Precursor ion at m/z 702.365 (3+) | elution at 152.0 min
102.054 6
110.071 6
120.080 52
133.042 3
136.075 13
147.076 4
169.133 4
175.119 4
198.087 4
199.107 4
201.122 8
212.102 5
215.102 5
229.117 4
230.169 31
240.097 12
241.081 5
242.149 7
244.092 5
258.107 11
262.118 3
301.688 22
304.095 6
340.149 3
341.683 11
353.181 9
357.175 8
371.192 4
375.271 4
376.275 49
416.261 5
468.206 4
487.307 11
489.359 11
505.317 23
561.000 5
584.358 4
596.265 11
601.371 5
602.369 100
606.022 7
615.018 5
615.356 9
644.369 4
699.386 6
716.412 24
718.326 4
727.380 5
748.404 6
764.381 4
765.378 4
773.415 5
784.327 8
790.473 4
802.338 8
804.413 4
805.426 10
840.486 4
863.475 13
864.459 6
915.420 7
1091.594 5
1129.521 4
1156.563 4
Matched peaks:
y1+	376.275
y2+	505.317
y3+	602.369
y3++	301.688
y4+	716.412
y5+	863.475
y7+	1091.594
b2+	258.107
b3+	371.192
b7+	802.338
b8+	915.420
b10+	1129.521
y2-H2O+	487.307
y3-H2O+	584.358
y4-NH3+	699.386
b2-H2O+	240.097
b2-NH3+	241.081
b3-H2O+	353.181
b5-H2O+	596.265
b7-H2O+	784.327
a1+	102.054
internal DL-CO	201.122
internal NP	212.102
internal VD	215.102
internal DL	229.117
internal QL	242.149
internal QD	244.092
internal FN	262.118
internal DMG	304.095
internal LQD	357.175
immonium F	120.080
tag ion	230.169
Leading candidate: EQLQDMGLVDLFNPEK[TMT6plex] [0.99]
Modified residues: a TMT 6/10/11-plex tag on K16; Elemental formula: C90[13C]4H150N21[15N]O30S; Theoretical neutral mass: 2104.0713 Da; Bonds covered: 11 of 15; Species: Felis catus; Measured neutral mass: 2104.073 Da

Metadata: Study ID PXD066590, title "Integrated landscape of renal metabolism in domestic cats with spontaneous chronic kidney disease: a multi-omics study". In terms of species, the sample is from Felis catus. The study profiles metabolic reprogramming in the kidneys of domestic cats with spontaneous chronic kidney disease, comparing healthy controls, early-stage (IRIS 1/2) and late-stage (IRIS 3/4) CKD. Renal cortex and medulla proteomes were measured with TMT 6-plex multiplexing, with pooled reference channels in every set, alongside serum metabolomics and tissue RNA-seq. Sample conditions: material: kidney cortex. The protease used was trypsin. Mass spectrometer: Orbitrap Fusion Lumos.